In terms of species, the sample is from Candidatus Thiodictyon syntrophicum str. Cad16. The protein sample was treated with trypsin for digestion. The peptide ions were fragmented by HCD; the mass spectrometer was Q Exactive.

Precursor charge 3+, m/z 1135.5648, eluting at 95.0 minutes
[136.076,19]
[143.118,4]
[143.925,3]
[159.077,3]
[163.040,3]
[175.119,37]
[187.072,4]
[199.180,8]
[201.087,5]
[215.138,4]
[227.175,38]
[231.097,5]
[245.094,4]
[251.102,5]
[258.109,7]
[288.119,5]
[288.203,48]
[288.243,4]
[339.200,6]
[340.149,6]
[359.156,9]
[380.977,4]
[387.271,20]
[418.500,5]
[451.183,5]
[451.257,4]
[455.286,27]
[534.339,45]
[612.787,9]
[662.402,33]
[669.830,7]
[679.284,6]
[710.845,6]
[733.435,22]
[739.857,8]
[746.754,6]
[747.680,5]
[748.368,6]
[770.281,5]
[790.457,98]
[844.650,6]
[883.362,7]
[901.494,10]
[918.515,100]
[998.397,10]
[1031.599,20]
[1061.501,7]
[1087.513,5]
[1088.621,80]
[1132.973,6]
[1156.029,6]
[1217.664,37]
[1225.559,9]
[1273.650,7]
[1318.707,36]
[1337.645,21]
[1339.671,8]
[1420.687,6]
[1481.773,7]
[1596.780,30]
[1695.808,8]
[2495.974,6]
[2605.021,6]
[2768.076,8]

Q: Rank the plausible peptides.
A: LLIDPM(ox)SM(ox)QYLTGAEIDYTEGLQGAQFVIR
ID confidence: secure

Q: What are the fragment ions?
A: 136.076: imm. Y, 159.077: TG internal, 175.119: y1, 187.072: EG internal, 199.180: a2, 201.087: AE internal, 215.138: LT internal, 227.175: b2, 231.097: TE internal, 245.094: PM(ox) internal, 258.109: GAE internal, 288.119: TEG internal, 288.203: y2, 359.156: TGAE internal, 387.271: y3, 451.183: YTEG internal, 455.286: b4, 534.339: y4, 662.402: y5, 733.435: y6, 770.281: PM(ox)SM(ox)QY internal, 790.457: y7, 901.494: y8-NH3, 918.515: y8, 1031.599: y9, 1061.501: b9, 1088.621: y10, 1217.664: y11, 1273.650: b11-CH4SO, 1318.707: y12, 1337.645: b11, 1420.687: b12-H2O, 1481.773: y13, 1695.808: b15

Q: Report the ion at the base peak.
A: m/z 918.515: y8, the last 8 residues (QGAQFVIR), charge 1+.

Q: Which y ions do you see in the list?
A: y1, y2, y3, y4, y5, y6, y7, y8, y9, y10, y11, y12 and y13.

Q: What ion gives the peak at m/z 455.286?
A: The identity of the m/z 455.286 peak is b4: the first 4 residues (LLID), charge 1+.

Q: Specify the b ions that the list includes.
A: b2, b4, b9, b11 and b15.